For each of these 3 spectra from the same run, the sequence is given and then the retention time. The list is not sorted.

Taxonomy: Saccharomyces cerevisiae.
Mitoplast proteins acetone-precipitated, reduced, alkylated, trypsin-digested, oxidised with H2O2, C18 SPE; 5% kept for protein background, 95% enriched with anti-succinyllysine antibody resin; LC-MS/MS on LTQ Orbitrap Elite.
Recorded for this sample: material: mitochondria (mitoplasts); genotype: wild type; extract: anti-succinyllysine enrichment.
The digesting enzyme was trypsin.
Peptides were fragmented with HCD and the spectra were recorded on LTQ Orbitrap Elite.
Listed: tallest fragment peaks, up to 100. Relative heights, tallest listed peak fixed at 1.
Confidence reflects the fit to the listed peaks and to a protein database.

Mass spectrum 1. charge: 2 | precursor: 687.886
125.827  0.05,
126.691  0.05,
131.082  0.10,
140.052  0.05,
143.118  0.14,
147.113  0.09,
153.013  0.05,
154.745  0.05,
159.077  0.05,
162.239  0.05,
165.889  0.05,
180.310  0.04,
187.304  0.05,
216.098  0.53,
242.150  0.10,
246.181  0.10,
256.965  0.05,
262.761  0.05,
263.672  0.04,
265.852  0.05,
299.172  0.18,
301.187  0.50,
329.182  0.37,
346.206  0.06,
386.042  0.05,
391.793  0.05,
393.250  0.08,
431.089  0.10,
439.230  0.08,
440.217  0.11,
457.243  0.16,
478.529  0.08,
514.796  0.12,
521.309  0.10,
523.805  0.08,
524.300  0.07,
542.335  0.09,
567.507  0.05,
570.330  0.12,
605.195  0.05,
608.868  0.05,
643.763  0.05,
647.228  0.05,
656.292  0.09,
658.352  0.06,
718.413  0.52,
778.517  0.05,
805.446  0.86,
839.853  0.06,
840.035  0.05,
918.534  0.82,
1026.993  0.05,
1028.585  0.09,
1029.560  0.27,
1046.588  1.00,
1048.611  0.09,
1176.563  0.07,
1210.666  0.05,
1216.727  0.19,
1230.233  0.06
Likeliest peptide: SAGIQLSPK[+100.0160]FVK - fairly high, 90%
Annotated peaks:
a2: 131.08
y1: 147.11
b2: 159.08
b3: 216.10
int(IQ): 242.15
y2: 246.18
int(GIQ): 299.17
a4: 301.19
b4: 329.18
y3: 393.25
b5-H2O: 439.23
b5-NH3: 440.22
b5: 457.24
y8-H2O++: 514.80
y8++: 523.81
b6: 570.33
y5: 718.41
y6: 805.45
y7: 918.53
y8-H2O: 1028.59
y8-NH3: 1029.56
y8: 1046.59
RT: 110.1 min

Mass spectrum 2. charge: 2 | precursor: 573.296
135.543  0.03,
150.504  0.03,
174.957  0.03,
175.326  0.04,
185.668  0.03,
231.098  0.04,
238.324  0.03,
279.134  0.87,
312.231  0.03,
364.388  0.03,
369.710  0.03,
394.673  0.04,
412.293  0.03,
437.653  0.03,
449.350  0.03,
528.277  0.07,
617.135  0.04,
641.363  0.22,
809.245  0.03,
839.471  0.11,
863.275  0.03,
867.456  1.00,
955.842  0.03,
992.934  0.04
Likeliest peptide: ERIEIPEPY - fairly high, 95%
Annotated peaks:
y2: 279.13
b6++: 369.71
b4: 528.28
b5: 641.36
b7: 867.46
RT: 107.4 min

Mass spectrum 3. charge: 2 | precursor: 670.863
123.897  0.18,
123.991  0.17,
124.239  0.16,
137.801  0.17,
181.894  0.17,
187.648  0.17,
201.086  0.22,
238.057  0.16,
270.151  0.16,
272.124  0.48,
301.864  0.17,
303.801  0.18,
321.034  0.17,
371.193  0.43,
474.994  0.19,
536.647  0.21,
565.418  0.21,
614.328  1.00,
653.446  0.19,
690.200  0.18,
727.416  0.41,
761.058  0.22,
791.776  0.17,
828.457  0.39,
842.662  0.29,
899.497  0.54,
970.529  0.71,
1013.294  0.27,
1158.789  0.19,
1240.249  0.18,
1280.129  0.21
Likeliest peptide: AEAVAATLGPK[+100.0160]GR - fairly high, 90%
Annotated peaks:
b2: 201.09
b3: 272.12
b4: 371.19
y5: 614.33
y6: 727.42
y7: 828.46
y8: 899.50
y9: 970.53
RT: 81.2 min